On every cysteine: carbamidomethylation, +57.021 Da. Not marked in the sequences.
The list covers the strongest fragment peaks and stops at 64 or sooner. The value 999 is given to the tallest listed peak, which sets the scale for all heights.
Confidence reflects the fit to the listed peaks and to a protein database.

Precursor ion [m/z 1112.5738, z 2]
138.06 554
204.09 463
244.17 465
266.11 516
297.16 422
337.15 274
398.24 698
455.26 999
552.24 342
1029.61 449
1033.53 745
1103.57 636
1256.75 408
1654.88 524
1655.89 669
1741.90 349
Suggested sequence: EGPAQSPGEDARPGPPLLGPGPK
Posterior probability: 90%
Alternatives: nothing close
Formula: C97H154N28O32; Cleavages seen: 6 of 22; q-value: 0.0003; From protein: Procollagen C-endopeptidase enhancer (PCOLCE, F6WZ69); Organism: Equus caballus; Order not fixed by the main ion series: E1-S6, P7-D10, A11-R12, P13-L18, P20-G21, P22-K23
Matched peaks: 244.17: y2; 266.11: b3-H2O; 297.16: internal-PAQ; 337.15: b4-H2O; 398.24: y4; 455.26: y5; 552.24: b6-H2O; 1029.61: y11; 1103.57: precursor-H2O++; 1256.75: y13; 1654.88: y17; 1655.89: y17 isotope

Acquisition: Sample species: Equus caballus. Experimental condition: material: synovial fluid; extract: ProteoMiner depleted. The proteins had been digested by trypsin. Spectra from Q Exactive.